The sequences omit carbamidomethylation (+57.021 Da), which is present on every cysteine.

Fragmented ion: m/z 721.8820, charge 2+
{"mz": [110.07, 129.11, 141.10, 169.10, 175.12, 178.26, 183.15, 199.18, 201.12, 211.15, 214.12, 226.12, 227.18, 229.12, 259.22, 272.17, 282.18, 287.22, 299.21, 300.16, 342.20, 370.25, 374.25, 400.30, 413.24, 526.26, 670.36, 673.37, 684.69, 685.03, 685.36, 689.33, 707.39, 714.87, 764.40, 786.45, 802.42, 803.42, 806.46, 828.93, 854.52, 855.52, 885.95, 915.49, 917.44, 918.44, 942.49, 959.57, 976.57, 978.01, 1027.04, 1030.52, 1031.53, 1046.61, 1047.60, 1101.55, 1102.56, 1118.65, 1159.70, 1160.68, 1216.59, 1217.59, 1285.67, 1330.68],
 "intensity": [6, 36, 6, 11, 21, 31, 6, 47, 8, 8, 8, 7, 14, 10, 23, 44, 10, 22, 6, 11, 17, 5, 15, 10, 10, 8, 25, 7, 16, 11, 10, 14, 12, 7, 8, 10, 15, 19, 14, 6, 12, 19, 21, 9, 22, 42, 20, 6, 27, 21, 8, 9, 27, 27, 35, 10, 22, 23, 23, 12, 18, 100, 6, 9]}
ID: IIDALDIYSTYR
Match confidence: confident
Also possible: n/a
Formula: C66H103N15O21 | Error: +2.9 ppm | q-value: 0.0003 | From protein: Microcystinase C (RHE_CH04060, Q2K2Y2) | Position in protein: 136-147 | Protein's organism: Rhizobium etli
Fragment annotation: {"175.12": "y1", "199.18": "a2", "227.18": "b2", "342.20": "b3", "413.24": "b4", "526.26": "y4", "689.33": "y5", "802.42": "y6", "917.44": "y7", "1030.52": "y8", "1101.55": "y9", "1216.59": "y10"}

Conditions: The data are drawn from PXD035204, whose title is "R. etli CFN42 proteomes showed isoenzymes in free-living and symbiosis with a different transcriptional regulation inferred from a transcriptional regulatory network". Sample origin: Rhizobium etli CFN 42. Sample details: strain: CFN42; material: bacteroids from root nodules; setting: symbiosis with Phaseolus vulgaris; time: 18 days post-inoculation. Proteins were proteolysed with trypsin. MS instrument: LTQ | fragmentation: HCD.